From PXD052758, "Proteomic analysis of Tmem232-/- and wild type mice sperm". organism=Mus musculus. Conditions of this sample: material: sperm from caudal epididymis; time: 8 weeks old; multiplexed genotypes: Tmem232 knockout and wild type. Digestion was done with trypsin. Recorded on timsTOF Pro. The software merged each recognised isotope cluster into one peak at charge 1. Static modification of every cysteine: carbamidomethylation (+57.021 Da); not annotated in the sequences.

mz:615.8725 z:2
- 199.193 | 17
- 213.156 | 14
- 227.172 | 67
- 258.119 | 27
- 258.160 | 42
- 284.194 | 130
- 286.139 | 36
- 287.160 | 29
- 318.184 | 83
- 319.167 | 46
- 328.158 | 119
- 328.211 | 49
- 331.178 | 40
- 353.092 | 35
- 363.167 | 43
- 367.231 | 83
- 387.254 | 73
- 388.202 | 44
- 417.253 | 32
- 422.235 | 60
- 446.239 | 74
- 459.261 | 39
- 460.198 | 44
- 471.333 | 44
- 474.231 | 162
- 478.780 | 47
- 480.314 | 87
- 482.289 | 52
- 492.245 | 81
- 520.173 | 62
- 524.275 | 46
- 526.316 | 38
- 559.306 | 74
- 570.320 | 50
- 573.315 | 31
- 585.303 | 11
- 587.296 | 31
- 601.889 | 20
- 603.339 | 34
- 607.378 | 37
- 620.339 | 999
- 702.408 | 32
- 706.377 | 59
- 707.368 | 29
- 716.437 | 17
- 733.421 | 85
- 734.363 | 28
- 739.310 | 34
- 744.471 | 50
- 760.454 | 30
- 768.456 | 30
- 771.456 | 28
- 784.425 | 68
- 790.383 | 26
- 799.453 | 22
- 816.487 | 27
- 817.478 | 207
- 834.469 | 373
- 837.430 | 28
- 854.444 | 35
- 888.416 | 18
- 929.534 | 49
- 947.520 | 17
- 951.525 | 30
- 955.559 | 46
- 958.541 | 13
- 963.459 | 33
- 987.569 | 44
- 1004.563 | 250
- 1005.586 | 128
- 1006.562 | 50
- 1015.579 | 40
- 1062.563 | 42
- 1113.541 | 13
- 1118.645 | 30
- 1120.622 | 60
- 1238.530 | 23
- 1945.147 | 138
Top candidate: LIGITLPTFQK, probability 99%
Precursor error: -6.4 ppm
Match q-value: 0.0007
Protein match: Coiled-coil domain-containing protein 183 (Ccdc183, A2AJB1)
Position in protein: 417-427
Protein's organism: Mus musculus
Residues whose order the peaks leave open: P7-T8, F9-K11
Peaks accounted for: y5 at 620.339 | y7 at 834.469 | y9 at 1004.563 | int. PTFQ at 474.231 | b3 at 284.194 | b5-H2O at 480.314 | y6 at 733.421 | b2 at 227.172 | y3 at 422.235 | y8-H2O at 929.534 | y9-NH3 at 987.569